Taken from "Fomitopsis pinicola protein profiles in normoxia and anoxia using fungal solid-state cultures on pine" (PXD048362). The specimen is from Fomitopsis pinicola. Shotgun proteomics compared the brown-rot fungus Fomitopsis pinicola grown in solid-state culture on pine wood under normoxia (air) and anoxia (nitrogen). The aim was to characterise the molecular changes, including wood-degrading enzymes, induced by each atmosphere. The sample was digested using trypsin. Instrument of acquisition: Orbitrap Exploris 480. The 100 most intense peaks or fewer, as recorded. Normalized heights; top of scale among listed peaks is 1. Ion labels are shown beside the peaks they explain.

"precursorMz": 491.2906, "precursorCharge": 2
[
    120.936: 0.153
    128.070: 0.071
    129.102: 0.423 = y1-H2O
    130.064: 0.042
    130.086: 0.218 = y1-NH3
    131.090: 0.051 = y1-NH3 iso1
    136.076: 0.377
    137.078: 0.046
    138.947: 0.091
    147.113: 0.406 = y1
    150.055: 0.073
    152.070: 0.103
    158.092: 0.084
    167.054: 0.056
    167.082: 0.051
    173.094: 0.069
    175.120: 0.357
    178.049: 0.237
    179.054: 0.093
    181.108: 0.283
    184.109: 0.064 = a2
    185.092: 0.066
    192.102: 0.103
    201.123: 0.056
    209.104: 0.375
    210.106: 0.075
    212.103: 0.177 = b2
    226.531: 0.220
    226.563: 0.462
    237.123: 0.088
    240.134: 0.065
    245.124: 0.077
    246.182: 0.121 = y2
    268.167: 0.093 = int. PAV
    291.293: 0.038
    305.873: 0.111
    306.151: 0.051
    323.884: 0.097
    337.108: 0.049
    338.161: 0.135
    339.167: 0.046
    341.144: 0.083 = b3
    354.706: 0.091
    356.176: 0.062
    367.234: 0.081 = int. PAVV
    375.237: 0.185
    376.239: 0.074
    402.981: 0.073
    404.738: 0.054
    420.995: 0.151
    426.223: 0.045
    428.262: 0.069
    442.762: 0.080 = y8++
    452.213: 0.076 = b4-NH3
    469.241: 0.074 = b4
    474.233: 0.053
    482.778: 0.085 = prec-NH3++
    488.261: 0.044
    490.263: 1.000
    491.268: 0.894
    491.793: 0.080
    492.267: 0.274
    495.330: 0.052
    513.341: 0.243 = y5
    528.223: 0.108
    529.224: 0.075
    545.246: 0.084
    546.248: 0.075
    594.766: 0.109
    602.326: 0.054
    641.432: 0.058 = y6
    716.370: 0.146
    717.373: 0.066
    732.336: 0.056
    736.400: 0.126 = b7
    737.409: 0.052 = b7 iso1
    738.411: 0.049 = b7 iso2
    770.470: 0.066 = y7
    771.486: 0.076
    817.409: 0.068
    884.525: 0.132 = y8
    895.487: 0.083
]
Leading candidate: PNEKPAVVK (prob. 0.99)
Elemental formula: C44H76N12O13
Calculated mass: 980.5655 Da
Precursor error: +1.2 ppm
Explained intensity: 24%
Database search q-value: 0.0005
Neutral mass: 980.567 Da
Order taken from the database: P5-V7